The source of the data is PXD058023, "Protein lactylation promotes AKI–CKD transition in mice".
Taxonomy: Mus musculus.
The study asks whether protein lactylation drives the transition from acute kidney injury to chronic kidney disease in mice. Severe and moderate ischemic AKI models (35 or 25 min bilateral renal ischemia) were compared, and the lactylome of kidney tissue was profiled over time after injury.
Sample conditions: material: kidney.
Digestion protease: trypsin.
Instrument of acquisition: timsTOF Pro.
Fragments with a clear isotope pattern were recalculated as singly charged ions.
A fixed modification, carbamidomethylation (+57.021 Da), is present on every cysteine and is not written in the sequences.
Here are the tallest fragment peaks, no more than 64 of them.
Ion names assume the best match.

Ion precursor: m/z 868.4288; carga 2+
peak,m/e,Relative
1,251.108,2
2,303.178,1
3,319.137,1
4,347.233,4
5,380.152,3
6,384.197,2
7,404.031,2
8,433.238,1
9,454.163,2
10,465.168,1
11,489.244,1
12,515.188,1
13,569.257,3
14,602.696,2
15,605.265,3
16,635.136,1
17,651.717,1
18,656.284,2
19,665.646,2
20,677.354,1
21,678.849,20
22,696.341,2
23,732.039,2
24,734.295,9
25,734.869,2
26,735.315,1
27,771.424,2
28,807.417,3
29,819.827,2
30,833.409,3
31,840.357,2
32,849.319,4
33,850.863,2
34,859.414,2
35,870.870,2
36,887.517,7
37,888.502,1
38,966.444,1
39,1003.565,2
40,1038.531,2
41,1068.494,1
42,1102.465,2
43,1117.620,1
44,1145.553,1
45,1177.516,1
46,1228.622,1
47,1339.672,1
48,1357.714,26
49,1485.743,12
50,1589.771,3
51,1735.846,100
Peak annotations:
- y3, 347.233
- y8, 887.517
- y12++, 678.849
- y13, 1485.743
- b2, 251.108
- b3, 380.152
- b5, 605.265
- b6, 734.295
- b7, 849.319
- b10, 1102.465
- y12-NH3, 1339.672
- y13-NH3++, 734.869
- precursor-H2O++, 859.414
- precursor, 1735.846
Candidates, best first:
* SYEPQEDPGVK(lac)SVTK, 0.70
* SYEPQEDPGVKSVTK(lac), 0.20
These differ only in where the modification sits.
From protein: Transaldolase (Taldo1, Q93092) | Organism: Mus musculus | Neutral mass: 1734.843 Da